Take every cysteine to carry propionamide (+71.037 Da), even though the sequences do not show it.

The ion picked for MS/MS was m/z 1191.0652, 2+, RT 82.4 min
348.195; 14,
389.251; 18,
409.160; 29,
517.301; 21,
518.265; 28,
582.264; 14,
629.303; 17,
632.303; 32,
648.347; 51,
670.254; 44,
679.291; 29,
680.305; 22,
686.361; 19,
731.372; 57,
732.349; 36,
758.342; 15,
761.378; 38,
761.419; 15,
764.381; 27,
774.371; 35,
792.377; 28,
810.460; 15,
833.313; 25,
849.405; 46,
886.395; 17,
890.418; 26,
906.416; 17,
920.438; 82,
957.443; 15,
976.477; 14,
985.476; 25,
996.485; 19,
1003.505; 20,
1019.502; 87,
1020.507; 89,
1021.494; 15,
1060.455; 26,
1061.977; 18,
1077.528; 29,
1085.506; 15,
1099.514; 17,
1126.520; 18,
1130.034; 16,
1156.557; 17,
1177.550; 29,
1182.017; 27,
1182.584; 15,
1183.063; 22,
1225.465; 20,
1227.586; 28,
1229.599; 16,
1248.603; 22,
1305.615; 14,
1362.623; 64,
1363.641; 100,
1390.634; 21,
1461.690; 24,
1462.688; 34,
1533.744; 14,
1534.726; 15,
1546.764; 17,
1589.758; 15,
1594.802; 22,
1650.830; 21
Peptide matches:
1. LAYTDDLGAVGGACLEDEASALR - 0.99
Mass error: -2.4 ppm
Intensity explained: 43%
Cleavages seen: 13 of 22
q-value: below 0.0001
Source protein: WD repeat domain phosphoinositide-interacting protein 2 (WIPI2, Q9Y4P8)
Location: 417-439
Order not fixed by the main ion series: L1-Y3, T4-D6, D17-E18, A19-R23
What each peak is: {"1020.507": "b10 13C", "1019.502": "b10", "920.438": "b9", "1362.623": "y13", "849.405": "b8", "761.378": "y7", "774.371": "b7-H2O", "1462.688": "y14 13C", "1177.550": "y10", "679.291": "b6", "792.377": "b7", "764.381": "a7", "890.418": "y8", "985.476": "y9-H2O", "1461.690": "y14", "1248.603": "y11", "517.301": "y5", "1003.505": "y9", "1589.758": "y16", "1305.615": "y12", "348.195": "b3"}

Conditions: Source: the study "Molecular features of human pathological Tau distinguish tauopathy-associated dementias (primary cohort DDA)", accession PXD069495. The sample analysed here came from Homo sapiens. Conditions of this sample: material: cerebral cortex; clinical group: chronic traumatic encephalopathy; extract: sarkosyl-insoluble fraction. Protein digestion was performed with trypsin. The peptides were measured on timsTOF Pro.